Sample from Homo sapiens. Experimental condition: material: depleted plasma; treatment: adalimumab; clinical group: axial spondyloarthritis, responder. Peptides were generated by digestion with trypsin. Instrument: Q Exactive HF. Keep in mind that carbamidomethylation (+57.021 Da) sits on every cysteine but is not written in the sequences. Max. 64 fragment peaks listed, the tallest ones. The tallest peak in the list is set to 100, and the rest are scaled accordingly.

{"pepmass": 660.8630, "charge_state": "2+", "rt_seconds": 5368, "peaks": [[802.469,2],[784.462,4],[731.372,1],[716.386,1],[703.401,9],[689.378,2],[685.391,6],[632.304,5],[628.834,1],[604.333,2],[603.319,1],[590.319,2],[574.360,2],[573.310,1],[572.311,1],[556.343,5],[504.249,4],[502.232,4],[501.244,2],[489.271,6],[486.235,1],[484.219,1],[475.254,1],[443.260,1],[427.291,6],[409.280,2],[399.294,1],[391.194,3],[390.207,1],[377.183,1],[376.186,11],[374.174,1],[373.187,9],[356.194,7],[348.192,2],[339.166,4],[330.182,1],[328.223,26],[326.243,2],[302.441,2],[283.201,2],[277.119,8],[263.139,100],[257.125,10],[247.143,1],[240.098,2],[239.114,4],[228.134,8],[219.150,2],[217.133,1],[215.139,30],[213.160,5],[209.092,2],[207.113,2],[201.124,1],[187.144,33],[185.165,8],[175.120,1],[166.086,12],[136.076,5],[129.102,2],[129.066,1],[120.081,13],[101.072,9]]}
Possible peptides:
- TLLVFEVQQPF	confident, 99%
PTMs: none
Molecular formula: C64H97N13O17
Calculated monoisotopic mass: 1319.7125 Da
Precursor mass error: -0.8 ppm
Share of listed intensity explained: 85%
Protein match: Plasma protease C1 inhibitor (SERPING1, P05155)
Taxon: Homo sapiens
Observed mass: 1319.711 Da
Fragment assignments: 101.072 immonium Q | 120.081 immonium F | 166.086 y1 | 185.165 internal-LV-28 | 187.144 a2 | 213.160 internal-LV | 215.139 b2 | 219.150 internal-VF-28 | 228.134 internal-VQ | 247.143 internal-VF | 257.125 internal-QQ | 263.139 y2 | 277.119 internal-FE | 326.243 internal-LLV | 328.223 b3 | 356.194 internal-VQQ | 373.187 y3-18 | 374.174 y3-17 | 376.186 internal-VFE | 391.194 y3 | 399.294 a4 | 409.280 b4-18 | 427.291 b4 | 475.254 internal-VFEV | 489.271 internal-LVFE | 501.244 y4-18 | 502.232 y4-17 | 556.343 b5-18 | 574.360 b5 | 685.391 b6-18 | 703.401 b6 | 784.462 b7-18 | 802.469 b7